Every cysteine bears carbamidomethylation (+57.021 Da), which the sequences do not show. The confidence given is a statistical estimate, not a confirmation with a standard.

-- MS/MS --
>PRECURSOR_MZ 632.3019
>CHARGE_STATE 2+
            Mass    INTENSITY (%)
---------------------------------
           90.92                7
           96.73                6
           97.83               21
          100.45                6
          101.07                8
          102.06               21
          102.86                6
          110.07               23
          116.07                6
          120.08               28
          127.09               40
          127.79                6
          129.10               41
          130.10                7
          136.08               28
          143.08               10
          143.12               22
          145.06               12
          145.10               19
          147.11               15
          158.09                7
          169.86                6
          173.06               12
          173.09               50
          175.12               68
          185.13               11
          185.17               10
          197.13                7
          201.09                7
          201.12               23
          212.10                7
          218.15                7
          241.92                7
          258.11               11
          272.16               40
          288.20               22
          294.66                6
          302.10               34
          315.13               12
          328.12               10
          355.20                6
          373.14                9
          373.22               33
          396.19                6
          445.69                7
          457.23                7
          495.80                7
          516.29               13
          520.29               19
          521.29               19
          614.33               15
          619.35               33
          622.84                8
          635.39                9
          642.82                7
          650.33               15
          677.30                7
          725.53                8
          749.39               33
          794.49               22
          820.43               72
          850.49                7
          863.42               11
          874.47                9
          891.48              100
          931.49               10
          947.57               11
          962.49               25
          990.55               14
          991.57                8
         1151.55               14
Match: DGEAAAVNFVDR
Assignment confidence: 99%
PTMs: none
Elemental formula: C53H82N16O20
Error: +0.1 ppm
Intensity explained: 28%
Peak identities: Imm-E = 102.06; Imm-F = 120.08; a2 = 145.06; y1-NH3 = 158.09; b2 = 173.06; y1 = 175.12; internal GEA = 258.11; b3 = 302.10; b4 = 373.14; y5 = 650.33; y6 = 749.39; y7 = 820.43; y9 = 962.49

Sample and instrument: Organism(s): Pseudomonas aeruginosa BWHPSA046. Sample conditions: strain: PAO1; material: total cell lysate; extract: streptavidin enrichment of desthiobiotin-clicked proteins. Proteins were proteolysed with trypsin. For these measurements the instrument was Q Exactive Plus. Multiply charged fragments may be listed at their singly charged m/z, since the data were charge-deconvoluted.